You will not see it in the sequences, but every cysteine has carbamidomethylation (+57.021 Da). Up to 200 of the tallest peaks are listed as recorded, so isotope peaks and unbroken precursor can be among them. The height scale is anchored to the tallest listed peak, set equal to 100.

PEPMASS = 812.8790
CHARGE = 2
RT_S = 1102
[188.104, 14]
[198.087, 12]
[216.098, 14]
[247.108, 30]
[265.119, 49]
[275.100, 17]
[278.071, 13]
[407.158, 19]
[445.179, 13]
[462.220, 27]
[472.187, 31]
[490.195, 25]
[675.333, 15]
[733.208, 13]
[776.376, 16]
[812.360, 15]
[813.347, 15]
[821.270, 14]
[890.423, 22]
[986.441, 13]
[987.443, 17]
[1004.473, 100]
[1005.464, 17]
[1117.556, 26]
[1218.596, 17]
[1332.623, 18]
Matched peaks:
188.104  int NT-28
198.087  int NT-18
216.098  int NT
265.119  a(2)
275.100  b(2)-18
407.158  b(3)
462.220  y(4)
490.195  b(4)-18
675.333  y(6)
776.376  y(7)
890.423  y(8)
986.441  y(9)-18
987.443  y(9)-17
1004.473  y(9)
1117.556  y(10)
1218.596  y(11)
1332.623  y(12)
Plausible peptides:
* EYNTINNTNVEGEK (99%)
Elemental formula: C67H105N19O28
Explained intensity: 72%
Backbone bonds with an ion: 8 of 13

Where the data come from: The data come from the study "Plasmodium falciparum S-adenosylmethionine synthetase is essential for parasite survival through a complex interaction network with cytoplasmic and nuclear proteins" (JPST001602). Recorded for this sample: organism: Plasmodium falciparum; strain: NF54; extract: streptavidin pull-down of biotinylated proteins; method: nanoLC-MS/MS Orbitrap Exploris 480 DDA positive mode. Digestion enzyme: trypsin. MS2 fragmentation method: HCD.